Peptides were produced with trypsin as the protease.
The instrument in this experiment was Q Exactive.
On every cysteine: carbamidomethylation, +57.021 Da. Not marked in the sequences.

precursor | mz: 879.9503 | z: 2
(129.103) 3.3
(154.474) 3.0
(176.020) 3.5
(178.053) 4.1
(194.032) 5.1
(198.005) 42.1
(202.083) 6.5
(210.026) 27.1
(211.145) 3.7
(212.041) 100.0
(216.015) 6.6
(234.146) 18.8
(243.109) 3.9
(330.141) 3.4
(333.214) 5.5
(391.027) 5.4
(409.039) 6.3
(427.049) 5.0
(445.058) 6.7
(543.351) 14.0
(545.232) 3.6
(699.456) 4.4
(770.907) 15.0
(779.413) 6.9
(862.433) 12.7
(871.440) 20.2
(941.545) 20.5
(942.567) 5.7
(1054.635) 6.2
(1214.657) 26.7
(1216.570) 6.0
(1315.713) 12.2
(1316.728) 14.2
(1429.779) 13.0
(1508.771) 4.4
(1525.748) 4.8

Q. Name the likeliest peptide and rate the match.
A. SNQNTCINQRPLVSK
Conf.: 0.99

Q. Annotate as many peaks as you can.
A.
y10: 1214.657
y8: 941.545
prec-NH3(2+): 871.440
y2: 234.146
y13-NH3(2+): 770.907
y11 iso1: 1316.728
y5: 543.351
y12: 1429.779
y11: 1315.713
y13(2+): 779.413
b2: 202.083
y9: 1054.635
b10: 1216.570
y3: 333.214
b13: 1525.748
y6: 699.456
internal NQ: 243.109
internal PL: 211.145
b5: 545.232
b3: 330.141
y1-H2O: 129.103

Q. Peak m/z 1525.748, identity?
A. m/z 1525.748 is assigned as b13, that is, the first 13 residues (SNQNTCINQRPLV), charge 1+.

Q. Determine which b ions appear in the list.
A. b2, b3, b5, b10 and b13.